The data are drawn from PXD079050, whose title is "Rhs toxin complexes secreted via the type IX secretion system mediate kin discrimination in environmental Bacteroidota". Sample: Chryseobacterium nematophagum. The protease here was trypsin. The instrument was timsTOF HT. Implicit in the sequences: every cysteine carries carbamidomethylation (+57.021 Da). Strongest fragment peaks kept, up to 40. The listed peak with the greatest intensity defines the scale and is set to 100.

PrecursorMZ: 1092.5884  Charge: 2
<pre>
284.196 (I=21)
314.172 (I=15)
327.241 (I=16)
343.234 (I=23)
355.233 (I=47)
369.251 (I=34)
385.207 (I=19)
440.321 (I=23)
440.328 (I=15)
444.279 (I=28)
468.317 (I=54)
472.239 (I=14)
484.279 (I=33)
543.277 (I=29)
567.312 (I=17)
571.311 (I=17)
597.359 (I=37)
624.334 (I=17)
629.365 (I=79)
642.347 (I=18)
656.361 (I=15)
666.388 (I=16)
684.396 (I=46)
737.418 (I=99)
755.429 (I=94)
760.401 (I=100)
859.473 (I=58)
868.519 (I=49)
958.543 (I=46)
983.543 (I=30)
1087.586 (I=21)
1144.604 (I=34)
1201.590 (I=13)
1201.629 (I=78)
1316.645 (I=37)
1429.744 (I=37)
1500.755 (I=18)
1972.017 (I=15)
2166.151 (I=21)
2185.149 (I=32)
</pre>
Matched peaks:
343.23 y3
444.28 y4
629.37 y6
760.40 y7
859.47 y8
958.54 y9
1087.59 y10
1144.60 y11
1201.63 y12
1316.65 y13
1429.74 y14
1500.76 y15
1972.02 y20
284.20 b3
355.23 b4
468.32 b5
597.36 b6
684.40 b7
755.43 b8
868.52 b9
983.54 b10
666.39 b7-H2O
737.42 b8-H2O
327.24 a4
440.32 a5
314.17 internal-AIE
385.21 internal-AAIE
Rank 1: LVAAIESALDGGEVVMGQTPVK
Probability correct: 0.99
Lower-ranked matches: none close
Formula: C95H162N24O32S; Calculated mass: 2183.1508 Da; Mass error: +5.3 ppm; Matched intensity: 81%; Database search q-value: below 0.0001; Precursor neutral mass: 2183.162 Da